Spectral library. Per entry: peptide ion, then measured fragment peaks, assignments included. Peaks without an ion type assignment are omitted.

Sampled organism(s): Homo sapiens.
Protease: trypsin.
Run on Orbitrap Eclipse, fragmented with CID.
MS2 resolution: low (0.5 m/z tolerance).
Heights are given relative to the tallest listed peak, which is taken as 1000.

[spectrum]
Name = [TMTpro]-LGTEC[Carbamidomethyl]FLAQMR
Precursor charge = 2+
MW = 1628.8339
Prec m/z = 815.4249
390.42 [136] = a1
418.38 [324] = b1
434.31 [52] = y3
475.42 [56] = b2
505.43 [93] = y4
576.47 [75] = b3
618.48 [52] = y5
705.65 [265] = b4
765.46 [66] = y6
806.61 [118] = precursor-H2O^2
865.59 [116] = b5
925.59 [312] = y7
1012.68 [283] = b6
1054.69 [135] = y8
1125.85 [241] = b7
1155.80 [109] = y9
1196.86 [225] = b8
1212.76 [1000] = y10
1213.81 [189] = y10 isotope
1324.89 [129] = b9
1455.95 [189] = b10
Conf.: confident, 99%

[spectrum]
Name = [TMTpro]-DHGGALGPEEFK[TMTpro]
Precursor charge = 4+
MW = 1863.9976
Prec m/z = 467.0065
299.75 [280] = y2^2
428.35 [25] = b6^2
451.40 [490] = y1
452.34 [17] = y1 isotope
456.78 [157] = b7^2
569.90 [365] = b9^2
598.50 [166] = y2
625.39 [37] = b10-H2O^2
634.42 [1000] = b10^2
727.55 [20] = y3
Conf.: confident, 99%

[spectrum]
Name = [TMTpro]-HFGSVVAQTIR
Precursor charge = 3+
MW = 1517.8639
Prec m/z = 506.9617
323.97 [438] = b3^2
367.42 [447] = b4^2
389.37 [132] = y3
394.02 [222] = y7^2
408.06 [975] = b5-H2O^2
416.94 [830] = b5^2
428.46 [85] = y8-H2O^2
437.58 [56] = y8^2
442.32 [524] = b1
443.36 [172] = b1 isotope
457.59 [196] = b6-H2O^2 or y9-NH3^2
466.62 [1000] = b6^2
501.35 [98] = precursor-H2O^3
517.40 [285] = y4
518.48 [121] = y4 isotope
588.46 [783] = y5
670.48 [44] = y6-NH3
687.54 [753] = y6
786.67 [107] = y7
832.55 [47] = b5
931.68 [144] = b6
Conf.: confident, 99%

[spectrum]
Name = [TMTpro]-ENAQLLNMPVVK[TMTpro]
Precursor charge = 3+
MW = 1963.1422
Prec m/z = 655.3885
373.91 [404] = y4^2
439.39 [92] = y5^2
451.42 [422] = y1
452.38 [32] = y1 isotope
487.40 [273] = b6^2
544.40 [239] = b7^2
550.45 [273] = y2
619.48 [47] = b3
708.02 [52] = b10^2
746.64 [1000] = y4
757.62 [200] = b11^2
877.70 [57] = y5
973.79 [81] = b6
991.73 [54] = y6
1087.76 [68] = b7
1218.89 [282] = b8
1219.87 [31] = b8 isotope
Conf.: confident, 99%

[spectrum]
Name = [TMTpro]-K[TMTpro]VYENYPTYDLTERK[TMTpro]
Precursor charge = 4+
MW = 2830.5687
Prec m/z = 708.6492
304.46 [80] = y2^2
369.38 [122] = b1^2
451.44 [203] = y1
475.89 [1000] = y5^2
622.12 [366] = b5^2
751.76 [176] = b7^2
795.38 [201] = y10^2
852.90 [161] = y11^2
916.98 [200] = y12^2
941.63 [741] = b10^2
998.65 [423] = y13^2
1111.75 [75] = b4-NH3
Conf.: confident, 99%